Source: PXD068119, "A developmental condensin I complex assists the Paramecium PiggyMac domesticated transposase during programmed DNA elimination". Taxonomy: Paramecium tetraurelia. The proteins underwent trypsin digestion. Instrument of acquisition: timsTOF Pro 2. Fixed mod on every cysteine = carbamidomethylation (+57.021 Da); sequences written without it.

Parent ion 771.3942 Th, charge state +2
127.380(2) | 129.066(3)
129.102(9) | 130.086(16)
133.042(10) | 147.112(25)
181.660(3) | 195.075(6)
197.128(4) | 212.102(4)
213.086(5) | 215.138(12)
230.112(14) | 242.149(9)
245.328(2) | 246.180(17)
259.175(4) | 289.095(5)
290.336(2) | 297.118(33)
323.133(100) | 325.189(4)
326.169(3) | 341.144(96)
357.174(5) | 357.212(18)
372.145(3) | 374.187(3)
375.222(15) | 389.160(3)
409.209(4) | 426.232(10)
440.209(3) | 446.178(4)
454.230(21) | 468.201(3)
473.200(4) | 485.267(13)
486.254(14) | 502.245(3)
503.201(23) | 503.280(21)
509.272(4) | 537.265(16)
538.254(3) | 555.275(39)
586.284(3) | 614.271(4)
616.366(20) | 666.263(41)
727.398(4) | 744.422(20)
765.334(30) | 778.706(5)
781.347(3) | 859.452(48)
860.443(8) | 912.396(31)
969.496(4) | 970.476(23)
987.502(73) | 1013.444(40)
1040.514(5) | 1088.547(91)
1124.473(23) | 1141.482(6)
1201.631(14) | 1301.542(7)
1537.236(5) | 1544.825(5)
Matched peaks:
147.11 → y1 +K
246.18 → y2 +V
375.22 → y3 +E
503.28 → y4 +Q
616.37 → y5 +I
744.42 → y6 +Q
859.45 → y7 +D
987.50 → y8 +Q
1088.55 → y9 +T
1201.63 → y10 +L
213.09 → b2 +(pyro)-QT
341.14 → b3 +Q
454.23 → b4 +L
555.28 → b5 +T
129.10 → y1-H2O
130.09 → y1-NH3
357.21 → y3-H2O
485.27 → y4-H2O
486.25 → y4-NH3
727.40 → y6-NH3
969.50 → y8-H2O
970.48 → y8-NH3
195.08 → b2-H2O
323.13 → b3-H2O
537.27 → b5-H2O
538.25 → b5-NH3
426.23 → a4
197.13 → internal-LT-H2O
212.10 → internal-TQ-H2O
215.14 → internal-LT
230.11 → internal-TQ
242.15 → internal-QL
357.17 → internal-DQI
473.20 → internal-TQDQ
Interpretation: (pyro)-QTQLTQDQIQEVK, secure
Mods: cyclisation to pyroglutamate on the N-terminus
Formula: C65H108N18O25
Monoisotopic mass: 1540.7733 Da
Precursor error: +0.4 ppm
Cleavages seen: 11 of 12
Species: Paramecium tetraurelia
Measured neutral mass: 1540.774 Da
Stretches of unproven order: Q1-T2